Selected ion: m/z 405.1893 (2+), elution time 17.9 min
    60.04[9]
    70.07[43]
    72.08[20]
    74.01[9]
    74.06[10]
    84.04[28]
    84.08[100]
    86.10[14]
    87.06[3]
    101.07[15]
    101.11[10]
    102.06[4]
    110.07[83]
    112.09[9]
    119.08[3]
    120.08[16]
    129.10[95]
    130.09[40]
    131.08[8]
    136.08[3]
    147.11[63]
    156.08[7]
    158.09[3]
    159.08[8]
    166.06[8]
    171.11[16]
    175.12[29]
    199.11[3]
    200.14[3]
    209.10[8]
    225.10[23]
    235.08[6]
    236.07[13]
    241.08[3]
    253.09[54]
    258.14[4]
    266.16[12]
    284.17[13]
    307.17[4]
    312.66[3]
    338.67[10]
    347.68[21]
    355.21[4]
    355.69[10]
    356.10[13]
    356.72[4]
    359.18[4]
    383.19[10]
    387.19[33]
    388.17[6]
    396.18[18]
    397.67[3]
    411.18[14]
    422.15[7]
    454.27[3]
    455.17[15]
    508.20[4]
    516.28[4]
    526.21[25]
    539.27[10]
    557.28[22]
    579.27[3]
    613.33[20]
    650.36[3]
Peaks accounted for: 147.11 = y1, 284.17 = y2, 355.21 = y3, 454.27 = y4, 557.28 = y5, 347.68 = y6^2, 253.09 = b2, 356.10 = b3, 455.17 = b4, 526.21 = b5, 129.10 = y1-H2O, 130.09 = y1-NH3, 266.16 = y2-H2O, 235.08 = b2-H2O, 508.20 = b5-H2O, 225.10 = a2, 396.18 = precursor-H2O^2, 411.18 = int. HCVA, 72.08 = Imm-V, 84.08 = Imm-K-NH3, 101.11 = Imm-K, 110.07 = Imm-H
Interpretation: DHCVAHK (near certain, 99%)
Modified residues: none | Elemental formula: C33H52N12O10S | Calculated mass: 808.3650 Da | Explained intensity: 61% | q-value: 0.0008 | Measured neutral mass: 808.364 Da

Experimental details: The study covers Macaca mulatta and Rattus norvegicus. Sample conditions: material: dorsolateral prefrontal cortex; time: 15.5 years of age; age group: young; extract: heat-stable fraction, total lysate (unenriched). Proteins were proteolysed with trypsin. Instrument | Q Exactive.